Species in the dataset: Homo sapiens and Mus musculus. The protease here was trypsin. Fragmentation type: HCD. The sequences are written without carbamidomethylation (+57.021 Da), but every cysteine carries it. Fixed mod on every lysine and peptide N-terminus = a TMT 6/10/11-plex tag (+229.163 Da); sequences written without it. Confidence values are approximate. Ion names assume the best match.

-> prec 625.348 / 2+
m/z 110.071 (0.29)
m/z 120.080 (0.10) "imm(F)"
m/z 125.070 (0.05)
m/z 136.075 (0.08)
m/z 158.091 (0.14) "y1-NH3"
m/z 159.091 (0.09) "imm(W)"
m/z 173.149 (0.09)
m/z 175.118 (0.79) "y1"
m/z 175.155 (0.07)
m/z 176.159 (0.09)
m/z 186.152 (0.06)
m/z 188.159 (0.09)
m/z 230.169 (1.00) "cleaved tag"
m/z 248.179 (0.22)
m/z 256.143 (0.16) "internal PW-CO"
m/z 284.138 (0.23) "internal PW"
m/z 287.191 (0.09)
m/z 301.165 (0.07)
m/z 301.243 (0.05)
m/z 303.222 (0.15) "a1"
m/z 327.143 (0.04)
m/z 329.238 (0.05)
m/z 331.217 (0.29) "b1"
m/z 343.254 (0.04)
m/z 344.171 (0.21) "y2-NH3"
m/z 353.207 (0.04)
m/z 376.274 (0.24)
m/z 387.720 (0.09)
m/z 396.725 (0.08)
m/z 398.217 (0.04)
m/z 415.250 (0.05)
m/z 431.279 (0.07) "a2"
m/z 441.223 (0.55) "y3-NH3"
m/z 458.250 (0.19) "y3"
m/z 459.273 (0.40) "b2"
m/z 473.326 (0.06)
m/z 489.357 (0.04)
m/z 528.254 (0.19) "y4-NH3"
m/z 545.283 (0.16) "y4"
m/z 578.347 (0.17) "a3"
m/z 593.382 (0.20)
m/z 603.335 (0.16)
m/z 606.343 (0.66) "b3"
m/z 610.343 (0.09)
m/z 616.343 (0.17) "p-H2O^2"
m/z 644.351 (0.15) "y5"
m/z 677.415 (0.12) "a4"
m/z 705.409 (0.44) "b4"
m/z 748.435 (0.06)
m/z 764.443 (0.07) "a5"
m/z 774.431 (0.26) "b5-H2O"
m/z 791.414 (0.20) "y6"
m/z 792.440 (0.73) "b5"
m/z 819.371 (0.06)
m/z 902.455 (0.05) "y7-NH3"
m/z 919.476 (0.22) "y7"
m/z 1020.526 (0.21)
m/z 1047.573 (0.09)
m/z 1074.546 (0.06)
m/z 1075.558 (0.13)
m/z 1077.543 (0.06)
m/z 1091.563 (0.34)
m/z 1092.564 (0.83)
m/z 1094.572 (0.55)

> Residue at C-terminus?
Arginine, R.

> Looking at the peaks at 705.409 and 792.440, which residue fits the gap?
With a residue mass of 87.032, serine (S) matches the gap of 87.031.

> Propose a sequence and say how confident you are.
TQFVSPWR, probability 0.99

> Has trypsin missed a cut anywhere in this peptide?
No site was missed.

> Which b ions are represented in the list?
b1, b2, b3, b4 and b5.

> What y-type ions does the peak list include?
y1, y3, y4, y5, y6 and y7.

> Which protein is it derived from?
AP-3 complex subunit beta-1 (Ap3b1, Q9Z1T1, Mus musculus), residues 254 to 261.